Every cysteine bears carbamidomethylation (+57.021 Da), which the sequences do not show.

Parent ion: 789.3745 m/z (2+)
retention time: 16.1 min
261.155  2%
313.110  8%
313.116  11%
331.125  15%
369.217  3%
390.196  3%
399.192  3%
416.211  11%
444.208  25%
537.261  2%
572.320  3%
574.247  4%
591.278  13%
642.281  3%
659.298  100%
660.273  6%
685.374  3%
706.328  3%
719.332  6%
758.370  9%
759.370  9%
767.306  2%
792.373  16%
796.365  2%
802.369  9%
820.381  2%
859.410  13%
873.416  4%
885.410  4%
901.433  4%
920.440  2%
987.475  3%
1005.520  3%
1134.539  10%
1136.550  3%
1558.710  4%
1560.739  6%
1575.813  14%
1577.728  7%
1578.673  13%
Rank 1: DTNIFQTVPGDENK
Confidence: secure, 99%
Lower-ranked matches: none close
PTMs: none
Molecular formula: C67H104N18O26
Precursor mass error: -1.6 ppm
Explained intensity: 67%
Protein: ATP-dependent permease PDR12 (PDR12, Q02785)
Location: 1494-1507
Protein's organism: Saccharomyces cerevisiae
Observed mass: 1576.734 Da
Stretches of unproven order: D1-N3, P9-D11, N13-K14
Assigned peaks: [(261.155, "y(2)+"), (313.116, "b(3)-H2O+"), (331.125, "b(3)+"), (390.196, "y(3)+"), (416.211, "a(4)+"), (444.208, "b(4)+"), (574.247, "b(5)-NH3+"), (591.278, "b(5)+"), (642.281, "y(6)-NH3+"), (659.298, "y(6)+"), (719.332, "b(6)+"), (758.370, "y(7)+"), (802.369, "b(7)-H2O+"), (820.381, "b(7)+"), (859.410, "y(8)+"), (901.433, "b(8)-H2O+"), (987.475, "y(9)+"), (1134.539, "y(10)+")]

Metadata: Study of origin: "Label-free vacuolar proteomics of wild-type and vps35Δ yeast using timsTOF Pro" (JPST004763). In terms of species, the sample is from Saccharomyces cerevisiae. Isolated vacuoles digested with the iST kit; label-free DDA-PASEF on a timsTOF Pro; searched against UniProt yeast with PEAKS Studio X at 1% FDR. Sample conditions: strain: BY4741; material: isolated vacuoles; genotype: vps35 deletion; time: stationary phase. Digested with trypsin. The measurements were made on timsTOF Pro.